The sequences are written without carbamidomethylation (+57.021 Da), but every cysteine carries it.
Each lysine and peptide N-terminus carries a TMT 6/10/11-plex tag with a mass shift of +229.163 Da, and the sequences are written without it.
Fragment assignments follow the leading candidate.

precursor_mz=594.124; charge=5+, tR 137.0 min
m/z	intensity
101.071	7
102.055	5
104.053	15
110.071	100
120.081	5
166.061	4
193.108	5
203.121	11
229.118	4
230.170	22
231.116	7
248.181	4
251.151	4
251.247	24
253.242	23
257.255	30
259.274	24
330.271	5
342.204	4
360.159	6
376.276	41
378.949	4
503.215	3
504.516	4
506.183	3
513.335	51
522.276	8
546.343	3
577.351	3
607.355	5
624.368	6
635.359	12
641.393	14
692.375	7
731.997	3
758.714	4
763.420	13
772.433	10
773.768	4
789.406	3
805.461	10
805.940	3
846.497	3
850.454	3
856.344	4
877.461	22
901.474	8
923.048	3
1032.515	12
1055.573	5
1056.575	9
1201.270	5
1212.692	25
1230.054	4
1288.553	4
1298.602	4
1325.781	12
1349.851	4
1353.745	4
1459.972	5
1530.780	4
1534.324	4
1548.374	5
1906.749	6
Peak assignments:
m/z 376.276: y1
m/z 513.335: y2
m/z 641.393: y3
m/z 772.433: y4
m/z 901.474: y5
m/z 1032.515: y6
m/z 1212.692: b7
m/z 1325.781: b8
m/z 624.368: y3-NH3
m/z 203.121: int MV-CO
m/z 229.118: int ID
m/z 231.116: int MV
m/z 251.151: int LH
m/z 342.204: int IDL
m/z 360.159: int MVE
m/z 503.215: int EIME
m/z 101.071: immonium Q
m/z 102.055: immonium E
m/z 104.053: immonium M
m/z 110.071: immonium H
m/z 230.170: intact tag
Peptide call: KGNEPIDLHMVEIMEMQHK
Match confidence: 90%
Next best: none found
Modified residues: only the fixed ones
Species: Mytilus galloprovincialis
Measured neutral mass: 2965.584 Da

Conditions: Sampled organism(s): Mytilus galloprovincialis. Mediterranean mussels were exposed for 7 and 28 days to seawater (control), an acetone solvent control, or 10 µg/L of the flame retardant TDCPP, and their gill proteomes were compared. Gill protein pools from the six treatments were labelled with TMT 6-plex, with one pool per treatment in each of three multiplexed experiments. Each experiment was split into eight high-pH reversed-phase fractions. Sample details: run type: fraction series; material: gills; mixed conditions: control, solvent control (acetone) and TDCPP 10 µg/L at 7 and 28 days; extract: high pH reversed-phase peptide fraction; fraction: fraction 5. For digestion, trypsin was used. What were the spectra measured on? LTQ Orbitrap Elite.